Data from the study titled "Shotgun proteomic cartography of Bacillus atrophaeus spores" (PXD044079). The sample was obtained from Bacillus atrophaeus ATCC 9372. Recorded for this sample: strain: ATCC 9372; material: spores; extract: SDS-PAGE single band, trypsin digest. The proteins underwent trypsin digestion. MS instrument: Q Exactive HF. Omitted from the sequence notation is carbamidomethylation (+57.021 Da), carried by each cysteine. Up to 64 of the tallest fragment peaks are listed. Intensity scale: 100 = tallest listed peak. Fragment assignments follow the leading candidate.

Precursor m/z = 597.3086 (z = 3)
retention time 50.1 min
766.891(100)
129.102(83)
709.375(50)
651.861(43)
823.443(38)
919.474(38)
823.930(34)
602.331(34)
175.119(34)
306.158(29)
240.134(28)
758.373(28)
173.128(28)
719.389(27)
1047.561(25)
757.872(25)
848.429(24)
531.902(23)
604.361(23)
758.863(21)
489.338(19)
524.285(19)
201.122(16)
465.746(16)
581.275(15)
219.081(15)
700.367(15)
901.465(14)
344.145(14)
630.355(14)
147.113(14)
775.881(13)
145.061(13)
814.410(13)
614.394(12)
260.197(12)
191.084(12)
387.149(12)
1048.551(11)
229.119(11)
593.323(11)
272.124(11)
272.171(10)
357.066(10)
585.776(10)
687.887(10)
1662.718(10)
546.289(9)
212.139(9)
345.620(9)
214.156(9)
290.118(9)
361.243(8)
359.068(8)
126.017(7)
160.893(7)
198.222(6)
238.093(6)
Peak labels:
- y1, 147.11
- y2, 260.20
- y3, 361.24
- y4, 489.34
- y5, 604.36
- y6, 719.39
- y7, 848.43
- y8, 919.47
- y9, 1047.56
- y9²⁺, 524.29
- y11²⁺, 602.33
- y12²⁺, 651.86
- y13²⁺, 709.38
- y14²⁺, 766.89
- y15²⁺, 823.44
- b2, 145.06
- y1-H2O, 129.10
- y8-H2O, 901.47
- y11-H2O²⁺, 593.32
- y13-H2O²⁺, 700.37
- y14-NH3²⁺, 758.37
- b3-H2O, 240.13
- int. SL-CO, 173.13
- int. SL, 201.12
- int. LD, 229.12
- int. DVG, 272.12
- int. LDD, 344.15
- int. DDVG, 387.15
Putative peptide: GSLDDVGVKAEN[Deamidated]DKTLK (confident, 99%)
Modifications: deamidation on N12; Formula: C75H128N20O30; Calculated mass: 1788.9105 Da; Protein's organism: Bacillus atrophaeus